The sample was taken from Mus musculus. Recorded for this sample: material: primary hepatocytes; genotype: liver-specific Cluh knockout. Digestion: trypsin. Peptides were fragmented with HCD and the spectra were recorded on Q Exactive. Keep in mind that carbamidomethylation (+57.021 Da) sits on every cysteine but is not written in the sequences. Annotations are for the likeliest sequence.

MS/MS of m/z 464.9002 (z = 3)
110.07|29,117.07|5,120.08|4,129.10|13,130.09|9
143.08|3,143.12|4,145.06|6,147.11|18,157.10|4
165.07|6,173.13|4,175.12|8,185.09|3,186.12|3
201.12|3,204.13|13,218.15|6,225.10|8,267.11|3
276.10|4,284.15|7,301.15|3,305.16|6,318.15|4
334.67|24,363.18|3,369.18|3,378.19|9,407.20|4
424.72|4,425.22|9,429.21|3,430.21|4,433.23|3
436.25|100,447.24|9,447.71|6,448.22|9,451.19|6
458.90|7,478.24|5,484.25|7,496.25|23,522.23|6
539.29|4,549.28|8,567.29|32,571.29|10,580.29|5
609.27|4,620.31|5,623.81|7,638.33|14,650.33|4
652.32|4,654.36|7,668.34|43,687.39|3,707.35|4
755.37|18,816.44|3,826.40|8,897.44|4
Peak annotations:
147.11  y1
218.15  y2
484.25  y4
571.29  y5
668.34  y6
334.67  y6++
755.37  y7
378.19  y7++
826.40  y8
897.44  y9
225.10  b2
425.22  b4
496.25  b5
567.29  b6
284.15  b6++
638.33  b7
363.18  b8++
129.10  y1-H2O
130.09  y1-NH3
201.12  y2-NH3
650.33  y6-H2O
369.18  y7-H2O++
407.20  b4-H2O
478.24  b5-H2O
549.28  b6-H2O
620.31  b7-H2O
707.35  b8-H2O
539.29  a6
458.90  parent-H2O+++
143.08  AA internal
157.10  SP-CO internal
185.09  SP internal
267.11  HE internal
301.15  AAAS internal
451.19  PSHE internal
522.23  PSHEA internal
110.07  H immonium
Best hit: HSTVAAASPSHEAK (confident)
Modifications: none
Calculated mass: 1391.6793 Da
Backbone bonds with an ion: 10 of 13
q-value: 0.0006
Precursor neutral mass: 1391.679 Da
Peptide ends: one end was not made by the enzyme